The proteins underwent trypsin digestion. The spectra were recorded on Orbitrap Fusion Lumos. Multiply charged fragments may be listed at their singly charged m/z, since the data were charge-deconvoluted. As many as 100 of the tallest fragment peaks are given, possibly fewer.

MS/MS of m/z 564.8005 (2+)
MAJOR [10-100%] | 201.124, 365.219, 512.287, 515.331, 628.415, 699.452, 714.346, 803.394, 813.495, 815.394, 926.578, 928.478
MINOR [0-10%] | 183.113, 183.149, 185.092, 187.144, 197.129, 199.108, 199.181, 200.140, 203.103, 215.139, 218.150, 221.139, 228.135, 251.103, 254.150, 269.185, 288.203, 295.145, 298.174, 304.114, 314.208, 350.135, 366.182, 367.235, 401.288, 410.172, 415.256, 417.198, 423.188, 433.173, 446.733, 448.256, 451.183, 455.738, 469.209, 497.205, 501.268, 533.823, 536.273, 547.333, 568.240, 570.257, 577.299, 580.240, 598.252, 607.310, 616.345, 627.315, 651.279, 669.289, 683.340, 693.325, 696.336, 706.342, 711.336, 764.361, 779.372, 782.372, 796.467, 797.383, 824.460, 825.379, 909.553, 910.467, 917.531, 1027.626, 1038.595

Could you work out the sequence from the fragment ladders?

Precursor record: m/z 564.8005 | charge 2+ | neutral mass 1127.586 Da.

Start at 19.018 (water plus a proton) and follow the y series from the C-terminus:
y2 218.150: +199.132 = a gap consistent with A + K
y3 365.219: +147.069 = F
y4 512.287: +147.068 = F
y5 627.315: +115.028 = D
y6 714.346: +87.031 = S
y7 815.394: +101.048 = T
y8 928.478: +113.084 = L/I
Last y ion to whole peptide (MH+): 200.12 = a gap consistent with L/I + S, or T + V

b ions read from the N-terminal end; the starting point is a proton (1.007):
b2 201.124: +200.117 = a gap consistent with L/I + S, or T + V
b3 314.208: +113.084 = L/I
b4 415.256: +101.048 = T

Together the steps give [200.117 Da]LTSDFF[199.132 Da], with each open stretch written as its mass. Read L as L or I.

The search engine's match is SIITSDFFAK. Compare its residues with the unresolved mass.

200.117: SI, 200.116 by calculation
199.132: AK, 199.132 by calculation
Its calculated mass is 1127.586 Da, and the precursor gives 1127.586.

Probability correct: 99%
Marked peaks:
183.113 → b2-H2O
187.144 → internal IT-CO
197.129 → internal IT-H2O
200.140 → y2-H2O
201.124 → b2
215.139 → internal IT
218.150 → y2
295.145 → internal FF
304.114 → internal TSD
314.208 → b3
350.135 → internal SDF
365.219 → y3
366.182 → internal FFA
410.172 → internal DFF
415.256 → b4
417.198 → internal ITSD
451.183 → internal TSDF
455.738 → y8-H2O^2
497.205 → internal SDFF
512.287 → y4
627.315 → y5
696.336 → y6-H2O
714.346 → y6
797.383 → y7-H2O
815.394 → y7
910.467 → y8-H2O
928.478 → y8